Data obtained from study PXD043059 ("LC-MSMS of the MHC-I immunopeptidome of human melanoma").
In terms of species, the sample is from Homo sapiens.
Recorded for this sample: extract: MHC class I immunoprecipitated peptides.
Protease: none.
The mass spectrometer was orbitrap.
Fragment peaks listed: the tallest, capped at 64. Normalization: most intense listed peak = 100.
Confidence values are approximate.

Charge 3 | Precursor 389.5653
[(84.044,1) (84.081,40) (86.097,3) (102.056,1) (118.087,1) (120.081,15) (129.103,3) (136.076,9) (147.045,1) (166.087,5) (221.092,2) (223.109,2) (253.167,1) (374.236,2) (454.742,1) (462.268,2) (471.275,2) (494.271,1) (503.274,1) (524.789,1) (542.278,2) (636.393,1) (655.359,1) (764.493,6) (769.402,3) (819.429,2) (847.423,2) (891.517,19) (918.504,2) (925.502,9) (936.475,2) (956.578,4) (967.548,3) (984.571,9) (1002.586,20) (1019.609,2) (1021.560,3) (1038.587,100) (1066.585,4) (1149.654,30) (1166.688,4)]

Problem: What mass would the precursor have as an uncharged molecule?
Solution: Evaluating 3 × (m/z − 1.00728) gives 1165.674 Da.

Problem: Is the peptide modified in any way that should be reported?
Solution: None to report.

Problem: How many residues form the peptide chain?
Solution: Residues: 9.

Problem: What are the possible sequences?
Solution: KLRNIRYGF
Probability correct: 0.99

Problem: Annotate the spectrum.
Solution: {"84.081": "Imm-K-NH3", "86.097": "Imm-L/I", "120.081": "Imm-F", "136.076": "Imm-Y", "166.087": "y1", "221.092": "int(YG)", "223.109": "y2", "454.742": "y7-NH3++", "542.278": "y4", "655.359": "y5", "764.493": "b6-NH3", "769.402": "y6", "925.502": "y7", "984.571": "b8-NH3", "1021.560": "y8-NH3", "1038.587": "y8", "1166.688": "prec"}

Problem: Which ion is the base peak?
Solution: The m/z 1038.587 peak is y8, meaning the last 8 residues (LRNIRYGF), charge 1+.

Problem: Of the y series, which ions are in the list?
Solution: y1, y2, y4, y5, y6, y7 and y8.

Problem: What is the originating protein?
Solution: Fatty acyl-CoA reductase 1 (FAR1, Q8WVX9), residues 462 to 470.